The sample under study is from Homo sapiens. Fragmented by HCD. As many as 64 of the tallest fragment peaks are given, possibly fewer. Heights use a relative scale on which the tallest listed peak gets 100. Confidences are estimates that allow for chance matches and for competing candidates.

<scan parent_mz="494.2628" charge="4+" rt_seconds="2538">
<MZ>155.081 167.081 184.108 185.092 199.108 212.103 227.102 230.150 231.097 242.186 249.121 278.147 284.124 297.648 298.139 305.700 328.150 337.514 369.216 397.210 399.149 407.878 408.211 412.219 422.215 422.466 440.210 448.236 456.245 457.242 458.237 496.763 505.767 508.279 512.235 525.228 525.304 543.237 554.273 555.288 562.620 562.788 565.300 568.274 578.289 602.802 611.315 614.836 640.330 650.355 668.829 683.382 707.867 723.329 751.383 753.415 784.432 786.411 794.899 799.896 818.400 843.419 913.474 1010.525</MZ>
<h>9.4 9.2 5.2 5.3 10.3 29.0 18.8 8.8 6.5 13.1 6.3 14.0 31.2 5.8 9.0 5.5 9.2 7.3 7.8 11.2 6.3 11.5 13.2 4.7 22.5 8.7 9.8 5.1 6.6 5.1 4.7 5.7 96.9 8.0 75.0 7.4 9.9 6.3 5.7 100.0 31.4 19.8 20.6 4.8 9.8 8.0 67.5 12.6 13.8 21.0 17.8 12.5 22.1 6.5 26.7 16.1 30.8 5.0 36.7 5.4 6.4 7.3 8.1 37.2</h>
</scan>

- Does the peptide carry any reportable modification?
  None.

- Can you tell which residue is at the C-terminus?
  The residue is aspartate (D).

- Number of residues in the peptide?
  Residue count: 18.

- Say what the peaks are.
  y2 = 231.097, y4 = 458.237, y5 = 555.288, y5^2 = 278.147, y6 = 683.382, y7 = 784.432, y8 = 913.474, y8^2 = 457.242, y9 = 1010.525, y9^2 = 505.767, y9^3 = 337.514, y10^2 = 562.788, y11^2 = 611.315, y11^3 = 407.878, y12^2 = 668.829, y15^2 = 818.400, y16^3 = 578.289, b2 = 242.186, b5 = 525.304, b7 = 753.415, y8-18^2 = 448.236, y9-18^2 = 496.763, y10-17^2 = 554.273, y11-17^2 = 602.802, b5-17 = 508.279, int(PG) = 155.081, int(PN-28) = 184.108, int(PE-28) = 199.108, int(PN) = 212.103, int(PE) = 227.102, int(TK) = 230.150, int(PGE) = 284.124, int(PET) = 328.150, int(PGEI) = 397.210, int(KPGE) = 412.219, int(PETK) = 456.245, int(PGEID) = 512.235, y11^3 isotope = 408.211

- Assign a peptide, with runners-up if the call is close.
  LKPGEIDPNPETKPARPD 0.99

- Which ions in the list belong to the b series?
  b2, b5 and b7.